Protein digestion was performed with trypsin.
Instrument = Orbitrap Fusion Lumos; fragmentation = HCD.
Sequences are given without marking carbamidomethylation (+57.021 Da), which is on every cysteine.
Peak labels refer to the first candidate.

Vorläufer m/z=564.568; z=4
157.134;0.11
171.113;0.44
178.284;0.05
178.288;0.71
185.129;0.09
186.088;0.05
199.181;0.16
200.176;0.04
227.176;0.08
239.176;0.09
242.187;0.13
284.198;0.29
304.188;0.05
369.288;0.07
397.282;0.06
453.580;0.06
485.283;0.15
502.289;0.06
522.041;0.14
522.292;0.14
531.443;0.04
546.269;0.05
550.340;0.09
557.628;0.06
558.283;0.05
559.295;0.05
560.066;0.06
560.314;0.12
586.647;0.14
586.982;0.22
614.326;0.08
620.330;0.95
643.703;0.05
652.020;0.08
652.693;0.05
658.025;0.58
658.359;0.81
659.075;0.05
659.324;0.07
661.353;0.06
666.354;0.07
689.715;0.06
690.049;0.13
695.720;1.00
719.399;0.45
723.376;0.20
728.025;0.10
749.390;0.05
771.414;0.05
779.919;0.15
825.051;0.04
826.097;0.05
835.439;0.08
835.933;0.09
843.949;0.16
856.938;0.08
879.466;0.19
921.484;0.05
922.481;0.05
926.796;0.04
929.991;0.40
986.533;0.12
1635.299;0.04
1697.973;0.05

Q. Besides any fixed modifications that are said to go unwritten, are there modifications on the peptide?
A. Modifications to report: none.

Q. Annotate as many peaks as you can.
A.
y11++	666.354
y12++ +N	723.376
y13++ +I	779.919
y14++ +Q	843.949
y15++ +A	879.466
y15+++	586.647
y16++ +T	929.991
y16+++	620.330
y17++ +L	986.533
y17+++	658.025
y18+++ +L	695.720
y18++++	522.041
y19+++ +A	719.399
b2 +VA	171.113
b3 +L	284.198
b4 +L	397.282
y14-NH3++	835.439
y16-NH3++	921.484
a4	369.288
precursor-H2O++++	560.066
precursor-NH3++++	560.314
int AL-CO	157.134
int AL	185.129
int QG	186.088
int LL-CO	199.181
int LL	227.176
y18++++ M+1	522.292
y15+++ M+1	586.982
y17+++ M+1	658.359
y14-NH3++ M+1	835.933

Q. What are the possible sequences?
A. VALLTAQINHLQGHFAEHKK
Match confidence: very high
Other candidates: none in contention